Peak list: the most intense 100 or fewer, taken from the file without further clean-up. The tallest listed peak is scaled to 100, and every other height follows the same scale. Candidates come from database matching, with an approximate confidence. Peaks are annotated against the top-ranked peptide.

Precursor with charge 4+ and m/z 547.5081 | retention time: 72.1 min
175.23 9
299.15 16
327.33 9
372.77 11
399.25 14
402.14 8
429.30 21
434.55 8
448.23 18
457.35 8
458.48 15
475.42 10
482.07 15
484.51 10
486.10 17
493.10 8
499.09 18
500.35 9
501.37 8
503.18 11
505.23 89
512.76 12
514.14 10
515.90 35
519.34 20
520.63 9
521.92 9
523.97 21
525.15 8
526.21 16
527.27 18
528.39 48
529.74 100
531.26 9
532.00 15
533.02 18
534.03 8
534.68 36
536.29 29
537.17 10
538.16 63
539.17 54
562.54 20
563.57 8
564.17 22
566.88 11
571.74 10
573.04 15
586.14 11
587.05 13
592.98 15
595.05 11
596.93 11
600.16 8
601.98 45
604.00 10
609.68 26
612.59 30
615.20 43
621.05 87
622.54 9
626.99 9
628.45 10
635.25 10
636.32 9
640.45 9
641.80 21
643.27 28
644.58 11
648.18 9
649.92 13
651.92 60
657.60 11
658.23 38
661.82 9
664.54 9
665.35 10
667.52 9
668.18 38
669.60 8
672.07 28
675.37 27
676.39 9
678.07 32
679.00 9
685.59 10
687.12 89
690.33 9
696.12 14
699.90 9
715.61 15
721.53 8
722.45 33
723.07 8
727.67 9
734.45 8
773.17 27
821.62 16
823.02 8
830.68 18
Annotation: no assignments
Leading candidate: no confident match

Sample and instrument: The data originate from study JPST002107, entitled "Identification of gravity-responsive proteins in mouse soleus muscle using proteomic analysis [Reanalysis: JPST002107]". Sample species: Mus musculus. Soleus muscle proteins, apparently split into soluble and insoluble fractions, tryptic digestion, LC-MS/MS data-dependent acquisition on LTQ Orbitrap Elite; Mascot search against UniProt, 1% FDR; label-free quantification in Progenesis. Conditions of this sample: strain: C57BL/6J; material: soleus muscle; treatment: hypergravity. Cleavage enzyme: trypsin. Acquired on LTQ Orbitrap Elite. The fragment scans are low resolution (about ±0.5 m/z).